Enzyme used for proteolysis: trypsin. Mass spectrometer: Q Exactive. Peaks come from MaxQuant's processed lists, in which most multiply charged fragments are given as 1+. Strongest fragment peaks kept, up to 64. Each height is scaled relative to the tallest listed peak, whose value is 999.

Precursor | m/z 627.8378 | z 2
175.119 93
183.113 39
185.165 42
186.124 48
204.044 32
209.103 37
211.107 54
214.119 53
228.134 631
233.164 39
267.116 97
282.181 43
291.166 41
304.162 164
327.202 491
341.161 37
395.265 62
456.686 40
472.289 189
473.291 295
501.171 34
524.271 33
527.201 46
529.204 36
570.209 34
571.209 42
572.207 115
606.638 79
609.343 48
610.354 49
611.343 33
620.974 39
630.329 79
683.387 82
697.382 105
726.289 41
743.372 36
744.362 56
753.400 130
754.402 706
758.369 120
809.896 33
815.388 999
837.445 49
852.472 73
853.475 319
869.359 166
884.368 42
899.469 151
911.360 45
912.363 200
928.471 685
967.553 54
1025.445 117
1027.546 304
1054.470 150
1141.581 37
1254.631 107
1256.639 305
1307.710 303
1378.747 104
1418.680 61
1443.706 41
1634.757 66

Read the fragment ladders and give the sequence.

The precursor m/z of 627.8378 at charge 2+ translates to a neutral mass of 1253.661 Da.

For the y series, read from the C-terminus and start from water plus a proton (19.018):
y1 175.119: +156.101 = R
y2 304.162: +129.043 = E
y? 758.369: +454.207 = a gap that this step does not resolve
y? 815.388: +57.019 = G
y? 928.471: +113.083 = L/I
y? 1027.546: +99.075 = V
y? 1141.581: +114.035 = N
Spacing between the final y ion and MH+: 113.09 = L/I

b ladder (N-terminus first), start = proton (1.007):
b2 228.134: +227.127 = maybe A + R, or L/I + N, or Q + V; order not shown
b3 327.202: +99.068 = V

Reading, N- to C-terminus: LNVLG[gap 454.207]ER (unresolved stretches are given as masses). Read L as L or I.

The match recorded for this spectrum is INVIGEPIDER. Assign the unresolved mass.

EPID weighs 454.206, for the gap of 454.207.
Total: 1253.662 Da calculated, 1253.661 Da from the precursor.

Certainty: 99%
Matched peaks: y1 175.12, int. NV-CO 186.12, b2-NH3 211.11, int. NV 214.12, b2 228.13, y2 304.16, b3 327.20, y6 758.37, y7 815.39, y8 928.47, y9 1027.55, y10 1141.58